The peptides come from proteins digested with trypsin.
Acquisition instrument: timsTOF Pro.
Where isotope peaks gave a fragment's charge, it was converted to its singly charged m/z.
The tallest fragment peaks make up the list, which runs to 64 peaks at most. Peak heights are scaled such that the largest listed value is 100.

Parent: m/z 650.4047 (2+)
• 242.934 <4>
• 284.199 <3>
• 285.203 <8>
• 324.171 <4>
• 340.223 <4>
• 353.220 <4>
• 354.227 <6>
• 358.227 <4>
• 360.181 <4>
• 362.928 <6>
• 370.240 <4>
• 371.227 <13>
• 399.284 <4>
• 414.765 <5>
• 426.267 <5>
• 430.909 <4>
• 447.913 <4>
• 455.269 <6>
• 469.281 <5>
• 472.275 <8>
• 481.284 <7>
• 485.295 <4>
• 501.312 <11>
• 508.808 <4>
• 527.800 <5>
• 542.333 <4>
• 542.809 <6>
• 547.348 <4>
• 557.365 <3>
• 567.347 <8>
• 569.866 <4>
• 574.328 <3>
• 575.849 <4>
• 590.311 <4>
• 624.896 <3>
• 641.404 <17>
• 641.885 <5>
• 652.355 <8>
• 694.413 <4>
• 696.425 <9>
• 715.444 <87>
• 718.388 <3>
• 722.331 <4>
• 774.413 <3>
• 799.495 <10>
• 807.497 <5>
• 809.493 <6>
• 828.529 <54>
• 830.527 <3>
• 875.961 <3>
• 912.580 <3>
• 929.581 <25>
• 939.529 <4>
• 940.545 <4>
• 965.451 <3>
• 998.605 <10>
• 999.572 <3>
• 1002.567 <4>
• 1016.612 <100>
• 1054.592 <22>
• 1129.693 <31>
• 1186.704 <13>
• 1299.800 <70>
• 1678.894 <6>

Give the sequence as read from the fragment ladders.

Precursor neutral mass is 1298.795 Da (m/z 650.4047, charge state 2+).

y fragments, read from the C-terminus, starting with one water and one proton (19.018):
y? 501.312: +482.294 = an unresolved gap
y? 715.444: +214.132 = possibly L/I + T (order not shown)
y? 828.529: +113.085 = L/I
y? 929.581: +101.052 = T
y? 1016.612: +87.031 = S
y? 1129.693: +113.081 = L/I
y? 1186.704: +57.011 = G
Delta (MH+ - last y): 113.10 = L/I

Take a proton (1.007) as the start and read the b series from the N-terminus:
b? 284.199: +283.192 = an unresolved gap
b? 371.227: +87.028 = S
b? 472.275: +101.048 = T
b? 799.495: +327.220 = an unresolved gap
Last b -> MH+ - H2O (whole peptide): 482.30 = an unresolved gap

The steps fix LGLSTL(214.132 Da)(482.294 Da), where a mass stands for residues that they leave open. Read L as L or I.

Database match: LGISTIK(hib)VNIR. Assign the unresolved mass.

The gap of 214.132 is K(hib), calculated 214.132.
The gap of 482.294 is VNIR, calculated 482.297.
The peptide's calculated mass is 1298.792 Da.

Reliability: 90%
Fragment assignments:
b3: 284.199
b4-H2O: 353.220
y5++: 358.227
b4: 371.227
y6++: 414.765
b5: 472.275
y4: 501.312
y8++: 508.808
b6-H2O: 567.347
prec-H2O++: 641.404
prec-NH3++: 641.885
y5: 715.444
b7: 799.495
y6: 828.529
y7: 929.581
y8-H2O: 998.605
y8-NH3: 999.572
y8: 1016.612
y9: 1129.693
y10: 1186.704
prec: 1299.800